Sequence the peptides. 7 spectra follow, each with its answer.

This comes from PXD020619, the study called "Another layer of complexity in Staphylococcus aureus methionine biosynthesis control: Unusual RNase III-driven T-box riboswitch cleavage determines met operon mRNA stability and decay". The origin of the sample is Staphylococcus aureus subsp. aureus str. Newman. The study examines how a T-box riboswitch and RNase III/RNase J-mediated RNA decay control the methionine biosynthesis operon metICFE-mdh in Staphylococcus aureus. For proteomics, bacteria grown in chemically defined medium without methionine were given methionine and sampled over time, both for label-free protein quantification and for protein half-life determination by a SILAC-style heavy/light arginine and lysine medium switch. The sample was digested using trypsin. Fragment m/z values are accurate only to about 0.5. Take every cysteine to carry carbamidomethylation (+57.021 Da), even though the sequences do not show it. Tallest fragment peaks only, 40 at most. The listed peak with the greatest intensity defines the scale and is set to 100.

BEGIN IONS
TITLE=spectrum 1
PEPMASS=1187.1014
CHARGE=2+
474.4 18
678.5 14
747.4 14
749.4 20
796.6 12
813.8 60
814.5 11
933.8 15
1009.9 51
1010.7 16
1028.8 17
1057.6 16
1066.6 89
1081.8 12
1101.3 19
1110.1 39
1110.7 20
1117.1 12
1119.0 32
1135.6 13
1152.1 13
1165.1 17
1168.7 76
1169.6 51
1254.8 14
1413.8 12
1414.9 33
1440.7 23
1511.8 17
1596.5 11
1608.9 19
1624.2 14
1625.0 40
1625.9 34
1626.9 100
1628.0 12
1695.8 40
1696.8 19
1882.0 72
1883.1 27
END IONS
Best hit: NVFLASDPDR[Label:13C(6)15N(4)]EGEAIAWHLSK[Label:13C(6)15N(2)]
Posterior probability: 99%
PTMs: a heavy SILAC label on R10 and a heavy SILAC label on K21; Monoisotopic mass: 2372.1880 Da; Cleavages seen: 11 of 20; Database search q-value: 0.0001
Assignments:
y5 678.5
y6 749.4
y8 933.8
y12 1414.9
y14 1626.9
y14²⁺ 813.8
b4 474.4
b7 747.4
b11 1254.8
b13 1440.7
b14 1511.8
b15 1625.0
b16 1695.8
b17 1882.0
b19²⁺ 1066.6
b20²⁺ 1110.1
y14-H2O 1608.9
b15 13C 1625.9
y14 13C 1628.0
b16 13C 1696.8
b17 13C 1883.1

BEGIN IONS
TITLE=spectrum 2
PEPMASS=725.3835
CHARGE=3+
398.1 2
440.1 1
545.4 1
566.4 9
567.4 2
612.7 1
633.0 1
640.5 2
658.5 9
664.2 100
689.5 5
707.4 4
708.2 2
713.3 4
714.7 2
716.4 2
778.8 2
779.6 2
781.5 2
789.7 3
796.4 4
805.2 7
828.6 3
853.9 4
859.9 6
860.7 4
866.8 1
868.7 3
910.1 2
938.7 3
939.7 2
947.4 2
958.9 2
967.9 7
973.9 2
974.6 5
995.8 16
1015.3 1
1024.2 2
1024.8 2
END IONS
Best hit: ALPWESIIDK[Label:13C(6)15N(2)]EGNFPVQGR[Label:13C(6)15N(4)]
Posterior probability: 90%
PTMs: a heavy SILAC label on K10 and a heavy SILAC label on R19; Monoisotopic mass: 2173.1287 Da; Cleavages seen: 5 of 18; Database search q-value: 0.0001
Assignments:
y5 566.4
y6 713.3
y12²⁺ 689.5
y14²⁺ 789.7
y17³⁺ 664.2
b14²⁺ 805.2
y17-NH3³⁺ or y17-H2O³⁺ 658.5
y17²⁺ or b18²⁺ 995.8
y5 13C 567.4

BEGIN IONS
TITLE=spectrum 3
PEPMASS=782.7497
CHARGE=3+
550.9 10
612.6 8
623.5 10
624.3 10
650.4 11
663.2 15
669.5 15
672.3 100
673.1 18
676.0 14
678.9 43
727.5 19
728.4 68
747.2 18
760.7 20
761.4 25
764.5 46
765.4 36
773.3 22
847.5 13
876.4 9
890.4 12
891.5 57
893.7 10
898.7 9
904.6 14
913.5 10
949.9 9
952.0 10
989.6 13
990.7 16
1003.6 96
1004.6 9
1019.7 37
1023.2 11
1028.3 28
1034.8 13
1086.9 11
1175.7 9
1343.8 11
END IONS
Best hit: K[Label:13C(6)15N(2)]SYFEALGVPAGQVYPIAYEK[Label:13C(6)15N(2)]
Posterior probability: 90%
PTMs: a heavy SILAC label on K1 and a heavy SILAC label on K21; Monoisotopic mass: 2345.2278 Da; Cleavages seen: 7 of 20; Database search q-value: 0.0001
Assignments:
y7 891.5
y8 990.7
y10 1175.7
y12 1343.8
y12²⁺ 672.3
b7 847.5
b8 904.6
b9 1003.6
b10²⁺ 550.9
b13²⁺ 678.9
b19-H2O²⁺ 1023.2
y6 or b14²⁺ 728.4
b9 13C 1004.6

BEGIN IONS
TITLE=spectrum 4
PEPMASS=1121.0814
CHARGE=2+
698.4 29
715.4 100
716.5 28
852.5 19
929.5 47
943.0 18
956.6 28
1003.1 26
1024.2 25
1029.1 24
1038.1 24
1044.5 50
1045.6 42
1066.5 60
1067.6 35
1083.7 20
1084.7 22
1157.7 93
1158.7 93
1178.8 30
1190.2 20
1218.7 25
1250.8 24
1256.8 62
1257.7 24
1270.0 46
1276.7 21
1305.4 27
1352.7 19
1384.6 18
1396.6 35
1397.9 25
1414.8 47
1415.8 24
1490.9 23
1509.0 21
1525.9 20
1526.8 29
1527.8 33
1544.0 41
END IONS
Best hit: QDVIELEGTVLDTLPNAMFK[Label:13C(6)15N(2)]
Posterior probability: 90%
PTMs: a heavy SILAC label on K20; Monoisotopic mass: 2240.1490 Da; Cleavages seen: 7 of 19; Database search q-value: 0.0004
Assignments:
y6 715.4
y8 929.5
y9 1044.5
y10 1157.7
y11 1256.8
y13 1414.8
b6 698.4
b14 1526.8
y14-H2O 1525.9
b10-H2O 1066.5
y6 13C 716.5
y9 13C 1045.6
b10-H2O 13C 1067.6
y11 13C 1257.7
y13 13C 1415.8
b14 13C 1527.8

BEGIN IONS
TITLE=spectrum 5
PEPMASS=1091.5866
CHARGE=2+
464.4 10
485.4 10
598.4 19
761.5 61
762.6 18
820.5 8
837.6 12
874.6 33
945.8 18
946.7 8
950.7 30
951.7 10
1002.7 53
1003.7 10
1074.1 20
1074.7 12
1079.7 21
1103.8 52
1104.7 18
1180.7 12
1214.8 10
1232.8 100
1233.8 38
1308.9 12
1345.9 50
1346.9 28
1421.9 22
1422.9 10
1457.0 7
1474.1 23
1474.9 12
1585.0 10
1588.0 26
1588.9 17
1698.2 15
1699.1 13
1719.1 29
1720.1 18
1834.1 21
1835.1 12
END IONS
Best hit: K[Label:13C(6)15N(2)]LVDMNQIETGAIYIQATR[Label:13C(6)15N(4)]
Posterior probability: 99%
PTMs: a heavy SILAC label on K1 and a heavy SILAC label on R19; Monoisotopic mass: 2181.1583 Da; Cleavages seen: 13 of 18; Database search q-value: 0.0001
Assignments:
y4 485.4
y5 598.4
y6 761.5
y7 874.6
y8 945.8
y9 1002.7
y10 1103.8
y11 1232.8
y12 1345.9
y13 1474.1
y14 1588.0
y15 1719.1
y16 1834.1
b4 464.4
b7 837.6
b8 950.7
b9 1079.7
b10 1180.7
b12 1308.9
b13 1421.9
b14 1585.0
b15 1698.2
y11-H2O 1214.8
y13-NH3 1457.0
b7-NH3 820.5
y6 13C 762.6
y8 13C 946.7
b8 13C 951.7
y9 13C 1003.7
y10 13C 1104.7
y11 13C 1233.8
y12 13C 1346.9
b13 13C 1422.9
y13 13C 1474.9
y14 13C 1588.9
b15 13C 1699.1
y15 13C 1720.1
y16 13C 1835.1

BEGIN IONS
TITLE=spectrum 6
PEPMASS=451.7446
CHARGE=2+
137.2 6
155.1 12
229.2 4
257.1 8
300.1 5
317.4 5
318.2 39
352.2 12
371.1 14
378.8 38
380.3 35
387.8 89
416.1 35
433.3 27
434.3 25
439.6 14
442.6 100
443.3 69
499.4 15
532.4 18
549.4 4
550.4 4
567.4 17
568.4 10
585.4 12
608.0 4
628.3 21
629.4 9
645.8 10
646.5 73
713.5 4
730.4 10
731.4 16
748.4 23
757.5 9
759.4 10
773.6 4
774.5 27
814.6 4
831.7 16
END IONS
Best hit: AGQNTLYK[Label:13C(6)15N(2)]
Posterior probability: 99%
PTMs: a heavy SILAC label on K8; Monoisotopic mass: 901.4749 Da; Cleavages seen: 6 of 7; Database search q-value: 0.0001
Assignments:
y1 155.1
y2 318.2
y4 532.4
y5 646.5
y6 774.5
y6²⁺ 387.8
y7²⁺ 416.1
b3 257.1
b6 585.4
b7 748.4
y1-H2O 137.2
y2-H2O 300.1
y6-NH3 757.5
y7-NH3 814.6
b6-H2O 567.4
b7-H2O 730.4
b7-NH3 731.4
a3 229.2
parent-H2O²⁺ 442.6

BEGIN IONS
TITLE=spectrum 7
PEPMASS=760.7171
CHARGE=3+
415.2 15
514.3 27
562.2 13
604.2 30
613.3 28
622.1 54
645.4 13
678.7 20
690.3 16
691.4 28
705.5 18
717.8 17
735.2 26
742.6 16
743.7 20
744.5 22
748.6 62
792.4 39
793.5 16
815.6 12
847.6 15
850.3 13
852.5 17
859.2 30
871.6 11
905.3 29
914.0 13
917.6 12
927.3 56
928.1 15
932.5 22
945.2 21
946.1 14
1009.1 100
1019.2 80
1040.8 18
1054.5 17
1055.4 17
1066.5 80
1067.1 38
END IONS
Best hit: EATDFK[Label:13C(6)15N(2)]EEDIELFK[Label:13C(6)15N(2)]DIADK[Label:13C(6)15N(2)]
Posterior probability: 85%
PTMs: a heavy SILAC label on K6, a heavy SILAC label on K14 and a heavy SILAC label on K19; Monoisotopic mass: 2279.1271 Da; Cleavages seen: 8 of 18; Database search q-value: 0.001
Assignments:
y6 705.5
y7 852.5
y10²⁺ 604.2
y14²⁺ 859.2
y15²⁺ 932.5
y15³⁺ 622.1
y17²⁺ 1040.8
b7²⁺ 415.2
b15²⁺ 914.0
b14-H2O²⁺ 847.6
b18-H2O²⁺ 1054.5